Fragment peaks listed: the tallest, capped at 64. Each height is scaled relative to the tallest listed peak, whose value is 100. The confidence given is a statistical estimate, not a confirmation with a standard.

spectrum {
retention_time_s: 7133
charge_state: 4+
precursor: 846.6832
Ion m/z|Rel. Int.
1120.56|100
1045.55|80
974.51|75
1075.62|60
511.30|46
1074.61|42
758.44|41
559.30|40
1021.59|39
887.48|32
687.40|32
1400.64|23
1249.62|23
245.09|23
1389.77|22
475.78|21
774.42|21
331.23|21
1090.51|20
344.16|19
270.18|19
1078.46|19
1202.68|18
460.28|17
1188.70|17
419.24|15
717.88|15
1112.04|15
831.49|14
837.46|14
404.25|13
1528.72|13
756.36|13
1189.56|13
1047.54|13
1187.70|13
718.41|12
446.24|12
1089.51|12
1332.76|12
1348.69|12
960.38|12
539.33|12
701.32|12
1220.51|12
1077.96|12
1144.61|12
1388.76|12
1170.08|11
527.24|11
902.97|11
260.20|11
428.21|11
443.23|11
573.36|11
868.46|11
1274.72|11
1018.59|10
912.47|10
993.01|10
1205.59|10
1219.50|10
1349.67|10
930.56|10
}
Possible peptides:
  KRPMPLNIAPSGDGLSTSTNSDVASEANLEALK 0.99
PTMs: none
Error: -0.0 ppm
Matched intensity: 51%
Cleavages seen: 16 of 32
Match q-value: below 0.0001
From protein: Dual specificity mitogen-activated protein kinase kinase 2 (map2k2b, A0A671X2R8)
Precursor neutral mass: 3382.704 Da
Fragment matches: {"y2 +LK": 260.20, "y3 +A": 331.23, "y4 +E": 460.28, "y5 +L": 573.36, "y6 +N": 687.40, "y7 +A": 758.44, "y8 +E": 887.48, "y9 +S": 974.51, "y10 +A": 1045.55, "y11 +V": 1144.61, "b7": 837.46, "b7^2+": 419.24, "b8^2+ +I": 475.78, "b9 +A": 1021.59, "b9^2+": 511.30, "b14^2+": 717.88, "b15^2+ +L": 774.42, "b17^2+ +ST": 868.46, "b22^2+": 1120.56, "b23^2+ +V": 1170.08, "b24^2+ +A": 1205.59, "b18-H2O^2+": 902.97, "b22-NH3^2+": 1112.04, "internal EANL": 428.21, "internal PSGDGL": 527.24}

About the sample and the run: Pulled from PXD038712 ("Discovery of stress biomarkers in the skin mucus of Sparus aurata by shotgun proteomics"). This sample is of Sparus aurata origin. The sample: material: skin mucus; treatment: hypoxia. The proteins underwent trypsin digestion. Data were collected on Q Exactive.